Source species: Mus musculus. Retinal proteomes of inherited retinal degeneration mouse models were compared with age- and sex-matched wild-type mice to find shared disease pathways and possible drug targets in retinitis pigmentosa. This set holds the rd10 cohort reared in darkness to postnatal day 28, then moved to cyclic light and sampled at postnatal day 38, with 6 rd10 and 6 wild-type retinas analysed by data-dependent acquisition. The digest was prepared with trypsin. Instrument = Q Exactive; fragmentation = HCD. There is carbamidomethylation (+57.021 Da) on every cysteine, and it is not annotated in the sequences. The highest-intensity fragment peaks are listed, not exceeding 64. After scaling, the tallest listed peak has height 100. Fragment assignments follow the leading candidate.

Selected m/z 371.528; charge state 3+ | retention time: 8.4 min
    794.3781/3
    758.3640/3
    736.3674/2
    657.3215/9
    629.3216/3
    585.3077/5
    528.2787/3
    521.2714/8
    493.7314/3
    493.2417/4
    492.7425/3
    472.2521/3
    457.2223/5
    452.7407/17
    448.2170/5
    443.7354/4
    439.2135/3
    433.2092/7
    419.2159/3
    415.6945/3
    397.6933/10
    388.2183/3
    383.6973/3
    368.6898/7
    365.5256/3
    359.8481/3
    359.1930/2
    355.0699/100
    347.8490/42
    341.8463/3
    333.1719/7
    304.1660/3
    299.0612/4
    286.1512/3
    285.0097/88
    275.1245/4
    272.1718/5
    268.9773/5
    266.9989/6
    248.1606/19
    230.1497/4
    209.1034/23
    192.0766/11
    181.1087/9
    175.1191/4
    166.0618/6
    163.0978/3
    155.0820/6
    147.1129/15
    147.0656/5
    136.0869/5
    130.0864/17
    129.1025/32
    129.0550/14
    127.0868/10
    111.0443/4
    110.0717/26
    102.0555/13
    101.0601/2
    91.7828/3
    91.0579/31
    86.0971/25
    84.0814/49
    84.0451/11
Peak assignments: y1 +K = 147.1129 | y2 +T = 248.1606 | y6^2 = 388.2183 | y7^2 +E = 452.7407 | y8^2 +H = 521.2714 | y8^3 = 347.8490 | b2 +AH = 209.1034 | b5^2 +ERL = 304.1660 | b6 +E = 736.3674 | b6^2 = 368.6898 | b7^2 +E = 433.2092 | y1-18 = 129.1025 | y1-17 = 130.0864 | y2-18 = 230.1497 | y3-18 = 359.1930 | y7-18^2 = 443.7354 | a2 = 181.1087 | parent-18^3 = 365.5256 | ERLE internal = 528.2787 | Imm-E-18 = 84.0451 | Imm-K-17 = 84.0814 | Imm-L/I = 86.0971 | Imm-E = 102.0555 | Imm-H = 110.0717
Peptide call: AHERLEETK
Confidence: 0.99
Not ruled out: -
Modifications: none
Molecular formula: C46H77N15O17
Theoretical neutral mass: 1111.5622 Da
Protein: MAGUK p55 subfamily member 2 (Mpp2, Q9WV34)
Location: 51-59
Observed mass: 1111.562 Da